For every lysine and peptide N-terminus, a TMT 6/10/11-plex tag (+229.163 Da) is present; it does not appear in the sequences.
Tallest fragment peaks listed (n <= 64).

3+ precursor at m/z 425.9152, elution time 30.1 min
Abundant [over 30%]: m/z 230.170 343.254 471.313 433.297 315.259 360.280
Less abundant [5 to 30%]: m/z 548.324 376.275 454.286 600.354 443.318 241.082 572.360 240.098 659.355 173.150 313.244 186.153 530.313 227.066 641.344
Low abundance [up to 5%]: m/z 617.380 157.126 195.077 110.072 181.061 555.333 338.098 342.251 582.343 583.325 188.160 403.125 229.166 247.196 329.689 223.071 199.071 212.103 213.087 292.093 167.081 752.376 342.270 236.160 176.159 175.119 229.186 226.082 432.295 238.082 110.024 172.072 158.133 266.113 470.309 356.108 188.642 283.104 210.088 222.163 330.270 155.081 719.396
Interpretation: LQEQDGK, probability 98%
Calculated mass: 1274.7236 Da | Error: +0.1 ppm | Bonds covered: 6 of 6 | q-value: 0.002 | Precursor neutral mass: 1274.724 Da
Annotation: 188.642 is y_1^2, 230.170 is tag ion, 315.259 is a_1, 329.689 is y_4-H2O^2, 343.254 is b_1, 376.275 is y_1, 433.297 is y_2, 443.318 is a_2, 454.286 is b_2-NH3, 471.313 is b_2, 530.313 is y_3-H2O, 548.324 is y_3, 572.360 is a_3, 582.343 is b_3-H2O, 583.325 is b_3-NH3, 600.354 is b_3, 659.355 is y_4-NH3

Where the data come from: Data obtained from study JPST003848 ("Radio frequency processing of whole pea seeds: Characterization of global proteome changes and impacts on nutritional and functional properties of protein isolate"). Species sampled: Lathyrus oleraceus subsp. oleraceus. The proteins had been digested by trypsin. MS2 spectra: HCD, acquired on Q Exactive.